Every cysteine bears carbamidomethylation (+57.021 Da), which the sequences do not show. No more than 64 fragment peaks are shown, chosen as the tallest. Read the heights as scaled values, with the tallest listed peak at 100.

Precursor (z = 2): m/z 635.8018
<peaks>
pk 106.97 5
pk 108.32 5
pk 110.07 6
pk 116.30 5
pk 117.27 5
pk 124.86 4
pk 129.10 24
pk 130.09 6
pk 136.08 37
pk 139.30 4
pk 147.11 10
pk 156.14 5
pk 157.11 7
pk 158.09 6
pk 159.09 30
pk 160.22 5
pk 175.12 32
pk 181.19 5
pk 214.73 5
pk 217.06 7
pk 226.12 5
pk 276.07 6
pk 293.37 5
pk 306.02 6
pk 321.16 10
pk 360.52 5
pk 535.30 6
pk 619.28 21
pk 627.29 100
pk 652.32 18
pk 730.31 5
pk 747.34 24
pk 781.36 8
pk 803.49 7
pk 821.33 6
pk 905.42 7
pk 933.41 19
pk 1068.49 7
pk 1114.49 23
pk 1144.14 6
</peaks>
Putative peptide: RGFEEQWYR, almost certain, 99%
Molecular formula: C58H79N17O16 | Monoisotopic mass: 1269.5891 Da | Precursor error: -0.0 ppm | Backbone bonds with an ion: 6 of 8 | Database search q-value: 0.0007 | Taxon: Homo sapiens | Residues whose order the peaks leave open: G2-E4
Fragment matches: 136.08 -> imm(Y), 157.11 -> y1-H2O, 158.09 -> y1-NH3, 159.09 -> imm(W), 175.12 -> y1, 321.16 -> y2-NH3, 619.28 -> b5, 627.29 -> precursor-NH3^2+, 652.32 -> y4, 730.31 -> b6-NH3, 747.34 -> b6, 781.36 -> y5, 905.42 -> a7, 933.41 -> b7, 1114.49 -> y8

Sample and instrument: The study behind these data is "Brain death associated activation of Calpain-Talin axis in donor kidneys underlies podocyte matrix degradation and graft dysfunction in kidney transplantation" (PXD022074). In terms of species, the sample is from Homo sapiens. Experimental condition: run type: fraction series; material: kidney cortex biopsy, pooled; fraction: gel slice 22. Enzyme: trypsin. Instrument for these spectra: Q Exactive HF.